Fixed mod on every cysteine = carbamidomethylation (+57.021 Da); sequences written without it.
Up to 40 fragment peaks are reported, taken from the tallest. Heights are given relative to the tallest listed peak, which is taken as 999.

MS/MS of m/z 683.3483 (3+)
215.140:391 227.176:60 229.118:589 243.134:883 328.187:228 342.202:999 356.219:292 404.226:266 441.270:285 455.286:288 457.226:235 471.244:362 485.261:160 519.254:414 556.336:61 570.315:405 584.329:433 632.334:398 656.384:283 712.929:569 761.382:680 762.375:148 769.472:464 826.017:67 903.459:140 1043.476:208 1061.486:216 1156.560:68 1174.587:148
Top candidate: EIDEGRFVDLIEIDAASR
Estimated confidence: 90%
Modifications: none
Intensity explained: 61%
Organism: Pseudomonas putida
Neutral mass: 2047.023 Da
Order not shown by the fragments: E1-I2, D3-D9, A15-R18
Fragment annotation: 342.202 = internal DLI, 243.134 = b2, 761.382 = y7, 519.254 = y5, 632.334 = y6, 215.140 = a2, 471.244 = internal DLIE, 356.219 = internal LIE, 441.270 = internal VDLI, 404.226 = y4, 328.187 = internal VDL, 1061.486 = b9, 1043.476 = b9-H2O, 1174.587 = b10, 903.459 = y16++, 1156.560 = b10-H2O

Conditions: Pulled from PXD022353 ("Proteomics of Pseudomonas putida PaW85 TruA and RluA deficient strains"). This sample is of Pseudomonas putida KT2440 origin. Sample conditions: strain: PaW85 (KT2440 isogenic); material: whole cells; genotype: truA deletion; medium: M9 glucose + casamino acids; time: mid-log phase. Cleaved with trypsin. The instrument used was LTQ Orbitrap XL.